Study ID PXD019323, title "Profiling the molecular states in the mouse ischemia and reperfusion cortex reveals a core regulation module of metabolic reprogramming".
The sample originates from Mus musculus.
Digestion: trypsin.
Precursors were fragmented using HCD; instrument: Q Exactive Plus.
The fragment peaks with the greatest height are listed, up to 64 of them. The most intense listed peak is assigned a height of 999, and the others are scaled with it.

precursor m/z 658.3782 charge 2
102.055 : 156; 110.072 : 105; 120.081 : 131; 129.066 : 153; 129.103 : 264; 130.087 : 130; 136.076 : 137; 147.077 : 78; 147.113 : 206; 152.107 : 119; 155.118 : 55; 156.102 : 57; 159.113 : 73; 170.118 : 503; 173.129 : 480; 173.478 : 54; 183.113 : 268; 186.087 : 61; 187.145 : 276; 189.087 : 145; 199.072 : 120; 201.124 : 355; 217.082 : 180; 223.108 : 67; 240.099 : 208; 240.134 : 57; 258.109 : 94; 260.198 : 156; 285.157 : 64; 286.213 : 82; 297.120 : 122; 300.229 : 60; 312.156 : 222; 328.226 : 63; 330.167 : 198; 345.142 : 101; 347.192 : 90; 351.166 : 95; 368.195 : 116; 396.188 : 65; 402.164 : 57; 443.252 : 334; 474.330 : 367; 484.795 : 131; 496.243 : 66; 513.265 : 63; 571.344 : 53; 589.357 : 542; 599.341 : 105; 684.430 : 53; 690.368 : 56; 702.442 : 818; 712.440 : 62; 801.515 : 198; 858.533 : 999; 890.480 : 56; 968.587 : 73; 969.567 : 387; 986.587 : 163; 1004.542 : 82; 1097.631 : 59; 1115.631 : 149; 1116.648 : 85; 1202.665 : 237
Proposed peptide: LSEQGVLDK[+86.0368]LK
Assignment confidence: fairly confident, 90%
Close rivals: none
Formula: C58H102N14O20 | Monoisotopic mass: 1314.7395 Da | Error: +1.8 ppm | Intensity explained: 73% | Bonds covered: 10 of 10 | Order not fixed by the main ion series: none
Peak labels:
ion	m/z
y1	147.113
y2	260.198
y3	474.330
y4	589.357
y5	702.442
y6	801.515
y7	858.533
y8	986.587
y9	1115.631
y10	1202.665
b2	201.124
b3	330.167
y1-H2O	129.103
y1-NH3	130.087
y4-H2O	571.344
y5-H2O	684.430
y8-H2O	968.587
y8-NH3	969.567
y8-H2O++	484.795
y9-H2O	1097.631
b2-H2O	183.113
b3-H2O	312.156
a2	173.129
int QG	186.087
int SE-CO	189.087
int SE-H2O	199.072
int SE	217.082
int EQ-H2O	240.099
int EQ	258.109
int QGV	285.157
int K[+86.0368]L-CO	300.229
int K[+86.0368]L	328.226
int SEQ	345.142
int SEQG	402.164
int LDK[+86.0368]	443.252
imm E	102.055